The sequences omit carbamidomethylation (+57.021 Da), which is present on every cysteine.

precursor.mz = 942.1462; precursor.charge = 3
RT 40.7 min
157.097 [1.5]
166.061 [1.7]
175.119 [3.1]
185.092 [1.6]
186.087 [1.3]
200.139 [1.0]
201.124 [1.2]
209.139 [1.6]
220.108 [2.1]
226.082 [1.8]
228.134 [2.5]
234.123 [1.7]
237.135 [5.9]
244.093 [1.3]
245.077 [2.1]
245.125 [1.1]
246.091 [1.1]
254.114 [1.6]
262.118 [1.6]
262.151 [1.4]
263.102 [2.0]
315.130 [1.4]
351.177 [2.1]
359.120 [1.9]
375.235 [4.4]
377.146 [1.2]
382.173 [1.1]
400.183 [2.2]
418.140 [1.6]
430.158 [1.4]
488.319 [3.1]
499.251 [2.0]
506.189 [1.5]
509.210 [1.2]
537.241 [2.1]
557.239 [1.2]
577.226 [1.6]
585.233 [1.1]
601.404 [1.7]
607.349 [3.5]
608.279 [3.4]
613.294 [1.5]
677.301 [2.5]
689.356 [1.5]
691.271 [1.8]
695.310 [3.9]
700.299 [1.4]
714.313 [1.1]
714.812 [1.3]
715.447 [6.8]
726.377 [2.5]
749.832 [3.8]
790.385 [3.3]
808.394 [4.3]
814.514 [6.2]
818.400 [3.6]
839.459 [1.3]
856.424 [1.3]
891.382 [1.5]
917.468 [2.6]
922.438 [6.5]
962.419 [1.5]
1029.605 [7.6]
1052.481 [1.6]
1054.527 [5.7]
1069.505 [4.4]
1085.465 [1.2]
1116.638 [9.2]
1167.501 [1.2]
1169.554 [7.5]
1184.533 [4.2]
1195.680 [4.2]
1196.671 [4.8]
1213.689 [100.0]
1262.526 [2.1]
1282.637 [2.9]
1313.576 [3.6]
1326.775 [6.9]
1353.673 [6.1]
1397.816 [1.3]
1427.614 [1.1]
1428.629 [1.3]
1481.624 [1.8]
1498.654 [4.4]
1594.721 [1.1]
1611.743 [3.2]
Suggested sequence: VHNGEASLNFDENALPSSQVNLILSR 0.99
Elemental formula: C121H194N36O42
Calculated monoisotopic mass: 2823.4151 Da
Mass error: +0.6 ppm
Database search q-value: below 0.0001
Protein match: Uncharacterized protein (Fjoh_3420, A5FEC9)
Taxon: Flavobacterium johnsoniae
Residues the ladder does not order: V1-H2, G4-E5, S18-Q19
Peak annotations:
mz,ion
1213.689,y11
1116.638,y10
1029.605,y9
1326.775,y12
715.447,y6
922.438,b9
814.514,y7
237.135,b2
1196.671,y11-NH3
1498.654,b14
375.235,y3
1069.505,b10
808.394,b8
1184.533,b11
1195.680,y11-H2O
695.310,b7
749.832,b14++
1313.576,b12
607.349,y11++
608.279,b6
790.385,b8-H2O
1611.743,b15
175.119,y1
488.319,y4
677.301,b7-H2O
228.134,int(LN)
400.183,int(PSSQ)
245.077,int(DE)
351.177,b3
537.241,b5
263.102,int(FD)
499.251,int(PSSQV)
359.120,int(DEN)
226.082,int(EN-H2O)
1481.624,b14-NH3
234.123,int(NF-CO)
601.404,y5
1052.481,b10-NH3
185.092,int(PS)
209.139,a2
262.118,int(NF)
613.294,int(PSSQVN)
506.189,int(NFDE)
157.097,int(PS-CO)
315.130,int(ENA)
262.151,y2
430.158,int(DENA)
1397.816,y13
1428.629,b13 iso1
186.087,int(NA)
244.093,int(EN)
714.812,b13++ iso1
1167.501,b11-NH3
201.124,int(SL)
377.146,int(NFD)
1594.721,b15-NH3
245.125,y2-NH3
714.313,b13++
1427.614,b13
200.139,int(LN-CO)

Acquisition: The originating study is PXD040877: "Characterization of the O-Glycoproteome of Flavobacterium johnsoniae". The sample under study is from Flavobacterium johnsoniae UW101. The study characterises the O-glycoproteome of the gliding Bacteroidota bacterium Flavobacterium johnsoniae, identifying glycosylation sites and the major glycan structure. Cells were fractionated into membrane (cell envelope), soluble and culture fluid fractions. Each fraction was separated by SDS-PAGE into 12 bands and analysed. Experimental condition: strain: UW101; extract: SDS-PAGE gel bands, trypsin digest. The digestion used trypsin. The measurements were made on Orbitrap Fusion Lumos.